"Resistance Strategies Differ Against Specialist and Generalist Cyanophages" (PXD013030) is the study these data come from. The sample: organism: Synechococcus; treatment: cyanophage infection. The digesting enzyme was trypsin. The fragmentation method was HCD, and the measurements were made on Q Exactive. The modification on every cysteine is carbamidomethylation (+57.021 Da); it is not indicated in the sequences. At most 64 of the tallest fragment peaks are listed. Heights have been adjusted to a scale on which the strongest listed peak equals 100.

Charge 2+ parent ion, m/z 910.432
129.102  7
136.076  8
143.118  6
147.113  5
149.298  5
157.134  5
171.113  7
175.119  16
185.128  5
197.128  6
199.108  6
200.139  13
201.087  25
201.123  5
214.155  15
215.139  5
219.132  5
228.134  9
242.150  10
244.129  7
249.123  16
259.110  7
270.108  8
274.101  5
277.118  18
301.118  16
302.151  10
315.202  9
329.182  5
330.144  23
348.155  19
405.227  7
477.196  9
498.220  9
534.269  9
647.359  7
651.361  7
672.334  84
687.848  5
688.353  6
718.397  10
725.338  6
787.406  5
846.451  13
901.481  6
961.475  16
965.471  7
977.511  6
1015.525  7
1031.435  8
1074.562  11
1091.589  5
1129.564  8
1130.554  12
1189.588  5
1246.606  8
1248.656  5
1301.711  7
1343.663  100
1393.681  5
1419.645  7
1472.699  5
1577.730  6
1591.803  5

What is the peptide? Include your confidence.
EFAEPGDLDQALEMVR
ID confidence: 0.99
Other contenders: none close

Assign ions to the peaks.
175.119 y1+; 405.227 y3+; 534.269 y4+; 647.359 y5+; 718.397 y6+; 846.451 y7+; 961.475 y8+; 1074.562 y9+; 1189.588 y10+; 1246.606 y11+; 1343.663 y12+; 672.334 y12++; 1472.699 y13+; 277.118 b2+; 348.155 b3+; 477.196 b4+; 259.110 b2-H2O+; 330.144 b3-H2O+; 249.123 a2+; 157.134 internal AL-CO; 185.128 internal AL; 201.087 internal AE; 270.108 internal PGD; 498.220 internal PGDLD

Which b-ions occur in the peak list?
b2, b3 and b4.

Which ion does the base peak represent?
You are looking at y12+ at m/z 1343.663, which corresponds to the last 12 residues (PGDLDQALEMVR), charge 1+.

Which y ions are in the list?
y1, y3, y4, y5, y6, y7, y8, y9, y10, y11, y12 and y13.

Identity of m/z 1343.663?
m/z: 1343.663 | Ion: y12+ | Description: the last 12 residues (PGDLDQALEMVR), charge 1+